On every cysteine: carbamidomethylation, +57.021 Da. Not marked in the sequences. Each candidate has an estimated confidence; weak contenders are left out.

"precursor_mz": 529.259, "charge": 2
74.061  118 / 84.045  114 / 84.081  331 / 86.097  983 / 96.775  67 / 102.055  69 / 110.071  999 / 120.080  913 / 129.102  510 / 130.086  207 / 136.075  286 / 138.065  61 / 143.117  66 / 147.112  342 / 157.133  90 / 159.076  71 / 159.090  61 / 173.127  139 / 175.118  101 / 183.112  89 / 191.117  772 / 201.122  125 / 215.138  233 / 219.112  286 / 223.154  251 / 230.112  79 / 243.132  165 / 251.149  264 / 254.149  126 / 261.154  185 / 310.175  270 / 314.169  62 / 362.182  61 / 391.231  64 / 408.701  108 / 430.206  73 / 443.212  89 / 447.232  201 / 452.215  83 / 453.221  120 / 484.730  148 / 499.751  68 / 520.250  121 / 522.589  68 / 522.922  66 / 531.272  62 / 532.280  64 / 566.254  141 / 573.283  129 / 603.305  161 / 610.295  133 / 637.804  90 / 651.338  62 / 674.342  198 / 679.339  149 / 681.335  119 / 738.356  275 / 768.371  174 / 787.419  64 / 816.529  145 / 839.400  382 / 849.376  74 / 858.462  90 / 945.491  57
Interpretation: AFTGAYWNK
Estimated confidence: 99%
Modified residues: none; Elemental formula: C51H68N12O13; Bond coverage: 7 of 8; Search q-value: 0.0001; Observed mass: 1056.503 Da
What each peak is: imm(T) at 74.061, imm(K-NH3) at 84.081, imm(F) at 120.080, y1-H2O at 129.102, y1-NH3 at 130.086, imm(Y) at 136.075, y1 at 147.112, imm(W) at 159.090, a2 at 191.117, b2 at 219.112, TGA internal at 230.112, y2 at 261.154, b5-H2O at 430.206, y3 at 447.232, y8-H2O 2+ at 484.730, p-H2O 2+ at 520.250, y4 at 610.295, y5 at 681.335, y6 at 738.356, y7 at 839.400
Another precursor seems to contribute: LSALAGELER (2+), giving y1 at 175.118, b2 at 201.122, y5 at 603.305, y6 at 674.342, y8 at 858.462, y9 at 945.491

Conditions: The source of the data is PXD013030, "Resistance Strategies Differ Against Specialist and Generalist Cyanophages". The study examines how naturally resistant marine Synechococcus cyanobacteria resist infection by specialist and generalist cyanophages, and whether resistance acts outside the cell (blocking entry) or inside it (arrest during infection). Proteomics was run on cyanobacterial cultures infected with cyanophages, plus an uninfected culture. Sample details: organism: Synechococcus; treatment: cyanophage infection. Protease used: trypsin. The mass spectrometer used was Q Exactive, with HCD as the fragmentation method.